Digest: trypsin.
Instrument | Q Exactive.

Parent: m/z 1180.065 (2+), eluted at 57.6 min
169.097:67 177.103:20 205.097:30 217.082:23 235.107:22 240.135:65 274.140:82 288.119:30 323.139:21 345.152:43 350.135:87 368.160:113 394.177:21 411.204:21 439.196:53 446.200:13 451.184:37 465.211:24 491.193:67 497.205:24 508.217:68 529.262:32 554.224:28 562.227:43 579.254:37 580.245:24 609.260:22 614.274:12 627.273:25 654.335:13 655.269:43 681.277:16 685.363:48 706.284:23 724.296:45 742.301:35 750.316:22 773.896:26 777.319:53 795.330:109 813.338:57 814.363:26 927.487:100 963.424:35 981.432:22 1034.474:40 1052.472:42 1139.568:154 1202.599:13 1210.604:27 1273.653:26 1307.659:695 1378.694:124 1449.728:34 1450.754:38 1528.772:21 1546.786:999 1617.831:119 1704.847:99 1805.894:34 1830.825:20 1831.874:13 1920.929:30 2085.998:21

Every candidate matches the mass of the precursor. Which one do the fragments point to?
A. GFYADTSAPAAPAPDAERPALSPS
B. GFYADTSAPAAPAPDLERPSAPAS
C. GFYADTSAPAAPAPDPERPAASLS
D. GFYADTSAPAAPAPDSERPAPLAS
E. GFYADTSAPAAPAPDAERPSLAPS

Result: B, GFYADTSAPAAPAPDLERPSAPAS. Totals of matched b and y ions: 22 for A, 26 for B, 22 for C, 22 for D and 24 for E.

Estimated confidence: very high, 99%
Fragment matches: int(AP) (169.097), a2 (177.103), b2 (205.097), int(DT) (217.082), int(YA) (235.107), int(APA) (240.135), y3 (274.140), int(ADT) (288.119), int(YAD) (350.135), b3 (368.160), a4 (411.204), b4 (439.196), int(YADT) (451.184), int(FYAD) (497.205), y6 (529.262), b5 (554.224), a6 (627.273), y13^2 (654.335), b6 (655.269), y7 (685.363), b7-H2O (724.296), b7 (742.301), y16^2 (773.896), b8-H2O (795.330), b8 (813.338), y9 (927.487), b10-H2O (963.424), b10 (981.432), b11 (1052.472), y11 (1139.568), y12 (1210.604), y13 (1307.659), y14 (1378.694), y15 (1449.728), y16-H2O (1528.772), y16 (1546.786), y17 (1617.831), y18 (1704.847), y19 (1805.894), y20 (1920.929), b21 (2085.998)